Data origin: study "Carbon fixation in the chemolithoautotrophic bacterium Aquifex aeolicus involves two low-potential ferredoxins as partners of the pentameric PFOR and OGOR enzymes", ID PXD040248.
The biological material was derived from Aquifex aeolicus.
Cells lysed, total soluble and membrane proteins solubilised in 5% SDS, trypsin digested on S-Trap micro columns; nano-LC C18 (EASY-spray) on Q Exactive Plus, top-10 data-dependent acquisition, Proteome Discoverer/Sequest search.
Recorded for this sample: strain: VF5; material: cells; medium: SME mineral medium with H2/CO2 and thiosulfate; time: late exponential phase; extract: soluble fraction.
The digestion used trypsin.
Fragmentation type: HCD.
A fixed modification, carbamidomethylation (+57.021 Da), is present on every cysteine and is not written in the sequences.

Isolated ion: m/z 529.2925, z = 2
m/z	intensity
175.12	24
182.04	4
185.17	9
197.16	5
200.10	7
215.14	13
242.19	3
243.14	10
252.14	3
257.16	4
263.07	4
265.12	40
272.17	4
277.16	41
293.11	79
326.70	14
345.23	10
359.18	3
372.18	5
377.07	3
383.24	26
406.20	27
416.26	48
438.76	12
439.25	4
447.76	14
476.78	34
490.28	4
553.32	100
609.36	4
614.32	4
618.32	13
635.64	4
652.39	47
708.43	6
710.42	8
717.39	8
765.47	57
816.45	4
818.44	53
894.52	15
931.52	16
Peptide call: YELVHAAVR
Match confidence: high, 99%
Not ruled out: n/a
Molecular formula: C48H76N14O13
Share of listed intensity explained: 74%
Cleavages seen: 7 of 8
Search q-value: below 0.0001
Taxon: Aquifex aeolicus
Measured neutral mass: 1056.570 Da
Peak assignments: 175.12 (y1) | 215.14 (internal EL-CO) | 243.14 (internal EL) | 257.16 (y2-NH3) | 265.12 (a2) | 277.16 (y5^2) | 293.11 (b2) | 326.70 (y6^2) | 345.23 (y3) | 383.24 (y7^2) | 406.20 (b3) | 416.26 (y4) | 438.76 (y8-H2O^2) | 439.25 (y8-NH3^2) | 447.76 (y8^2) | 553.32 (y5) | 652.39 (y6) | 765.47 (y7) | 894.52 (y8)